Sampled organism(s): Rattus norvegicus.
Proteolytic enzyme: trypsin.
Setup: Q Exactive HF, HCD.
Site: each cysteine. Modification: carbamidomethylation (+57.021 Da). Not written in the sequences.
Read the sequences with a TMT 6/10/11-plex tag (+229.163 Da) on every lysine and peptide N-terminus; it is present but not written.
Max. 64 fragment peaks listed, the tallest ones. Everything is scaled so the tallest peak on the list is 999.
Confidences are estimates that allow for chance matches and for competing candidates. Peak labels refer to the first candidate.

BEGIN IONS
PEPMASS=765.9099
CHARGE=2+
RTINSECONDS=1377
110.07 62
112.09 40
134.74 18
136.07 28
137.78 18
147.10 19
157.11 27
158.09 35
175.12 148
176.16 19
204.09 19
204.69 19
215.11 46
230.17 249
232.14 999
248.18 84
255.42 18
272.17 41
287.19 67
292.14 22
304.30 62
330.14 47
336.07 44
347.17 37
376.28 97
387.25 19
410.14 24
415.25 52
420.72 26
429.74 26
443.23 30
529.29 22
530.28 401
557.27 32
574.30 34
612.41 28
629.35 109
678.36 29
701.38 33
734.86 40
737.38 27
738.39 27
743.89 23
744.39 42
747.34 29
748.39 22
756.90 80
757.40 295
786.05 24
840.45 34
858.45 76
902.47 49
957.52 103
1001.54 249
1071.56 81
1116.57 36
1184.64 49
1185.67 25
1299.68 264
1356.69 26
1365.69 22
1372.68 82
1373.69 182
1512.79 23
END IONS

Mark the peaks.
112.09 imm. R-NH3; 157.11 y1-H2O; 158.09 y1-NH3; 175.12 y1; 215.11 y2-NH3; 230.17 whole tag; 232.14 y2; 287.19 b1; 330.14 y3-NH3; 347.17 y3; 387.25 a2; 415.25 b2; 443.23 y4-NH3; 530.28 b3; 557.27 y5-NH3; 574.30 y5; 629.35 b4; 756.90 parent-H2O 2+; 757.40 b5; 840.45 b6-H2O; 858.45 b6; 902.47 y8; 957.52 b7; 1001.54 y9; 1071.56 b8; 1116.57 y10; 1184.64 b9; 1299.68 b10; 1356.69 b11

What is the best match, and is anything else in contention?
#1 GQDVQTVNIDGR, 99%

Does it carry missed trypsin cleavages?
No site was missed.

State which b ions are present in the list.
b1, b2, b3, b4, b5, b6, b7, b8, b9, b10 and b11.

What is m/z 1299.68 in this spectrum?
Identity of m/z 1299.68: b10 - the first 10 residues (GQDVQTVNID), charge 1+.